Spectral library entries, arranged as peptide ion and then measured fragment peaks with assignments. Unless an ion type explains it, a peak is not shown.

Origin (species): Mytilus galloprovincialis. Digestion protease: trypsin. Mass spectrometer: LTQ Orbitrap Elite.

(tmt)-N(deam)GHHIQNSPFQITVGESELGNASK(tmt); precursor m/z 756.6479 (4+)
101.071 17 imm(Q)
102.055 13 imm(E)
110.071 25 imm(H)
120.081 9 imm(F)
157.097 7 VG internal
172.072 6 GN internal
173.129 15 TV-CO internal
187.072 15 GE internal
197.128 11 IT-H2O internal
199.071 12 ES-H2O internal
201.123 8 TV internal
215.139 8 IT internal
217.082 17 ES internal
217.133 10 PF-CO internal
230.170 67 cleaved tag
242.150 8 IQ internal
245.128 8 PF internal
330.140 8 QNS internal
345.197 30 b1
373.188 22 PFQ internal
376.276 44 y1
463.307 60 y2
511.280 10 a3
534.345 43 y3
539.278 51 b3
648.338 13 a4
648.388 32 y4
676.335 54 b4
688.381 6 y5-NH3
705.409 100 y5
789.417 34 b5
818.494 19 y6
917.479 12 b6
947.534 8 y7
1031.519 15 b7
1100.537 13 b8-H2O
1118.552 47 b8
ID confidence: 99%

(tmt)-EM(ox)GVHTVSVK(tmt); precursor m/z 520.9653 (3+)
110.071 100 imm(H)
230.170 35 cleaved tag
331.217 8 a1
359.212 6 b1
376.276 37 y1
475.344 17 y2
499.271 23 b3-CH4SO
506.251 4 b2
535.276 2 a3
562.376 53 y3
563.270 21 b3
598.339 41 b4-CH4SO
634.342 24 a4
661.446 21 y4
662.338 29 b4
762.492 17 y5
ID confidence: 99%

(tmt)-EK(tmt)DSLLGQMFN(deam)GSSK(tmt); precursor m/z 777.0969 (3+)
101.070 6 imm(Q)
120.081 26 imm(F)
230.170 100 cleaved tag
331.218 6 a1
359.214 10 b1
376.276 23 y1
463.309 17 y2
550.341 10 y3
607.362 60 y4
665.395 6 b8++
705.365 5 y5-NH3
722.389 70 y5
831.500 13 b3
869.460 29 y6
918.529 13 b4
1000.498 8 y7
1003.618 14 a5
1031.611 19 b5
1144.696 7 b6
1185.580 10 y9
1201.722 18 b7
1301.783 8 a8
1329.775 16 b8
ID confidence: 99%